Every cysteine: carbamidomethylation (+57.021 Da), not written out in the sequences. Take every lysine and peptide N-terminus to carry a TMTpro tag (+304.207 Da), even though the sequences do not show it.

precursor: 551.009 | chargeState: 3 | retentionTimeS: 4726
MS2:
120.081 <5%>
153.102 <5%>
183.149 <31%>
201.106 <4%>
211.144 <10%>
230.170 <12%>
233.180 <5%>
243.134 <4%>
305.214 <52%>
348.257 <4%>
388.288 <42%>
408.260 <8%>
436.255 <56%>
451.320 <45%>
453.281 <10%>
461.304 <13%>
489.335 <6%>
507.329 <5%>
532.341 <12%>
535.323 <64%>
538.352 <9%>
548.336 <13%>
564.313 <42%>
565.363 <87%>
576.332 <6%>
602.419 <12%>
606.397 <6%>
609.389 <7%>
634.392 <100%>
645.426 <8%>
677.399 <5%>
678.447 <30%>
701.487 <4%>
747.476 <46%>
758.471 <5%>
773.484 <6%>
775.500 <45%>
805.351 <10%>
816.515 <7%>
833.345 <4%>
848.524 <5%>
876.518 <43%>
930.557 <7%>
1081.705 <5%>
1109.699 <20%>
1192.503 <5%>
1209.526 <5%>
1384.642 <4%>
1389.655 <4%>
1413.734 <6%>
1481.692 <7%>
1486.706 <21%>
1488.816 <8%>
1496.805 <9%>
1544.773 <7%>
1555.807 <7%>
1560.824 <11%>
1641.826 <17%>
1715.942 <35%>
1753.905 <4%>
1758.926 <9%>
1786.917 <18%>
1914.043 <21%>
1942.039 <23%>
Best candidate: MVVLEPLNK (prob. 99%)
Mods: only the fixed ones
Molecular formula: C63[13C]14H133N13[15N]4O19S
Calculated monoisotopic mass: 1650.0035 Da
Explained intensity: 57%
Bond coverage: 8 of 8
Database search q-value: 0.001
Taxon: Rattus norvegicus
Stretches of unproven order: none
Ions assigned: 451.32 (y(1)), 565.36 (y(2)), 678.45 (y(3)), 775.50 (y(4)), 436.26 (b(1)), 535.32 (b(2)), 634.39 (b(3)), 747.48 (b(4)), 876.52 (b(5)), 548.34 (y(2)-NH3), 758.47 (y(4)-NH3), 408.26 (a(1)), 507.33 (a(2)), 606.40 (a(3)), 848.52 (a(5)), 183.15 (internal PL-CO), 211.14 (internal PL), 243.13 (internal LE), 305.21 (tag ion)

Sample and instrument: The biological source of the sample is Rattus norvegicus. Conditions of this sample: material: hippocampus; time: young adult (8 weeks old at start); tmt mix: ethanol gavage and water gavage rats; fraction: 14. Proteins were subjected to digestion with trypsin. Acquisition instrument: Q Exactive HF.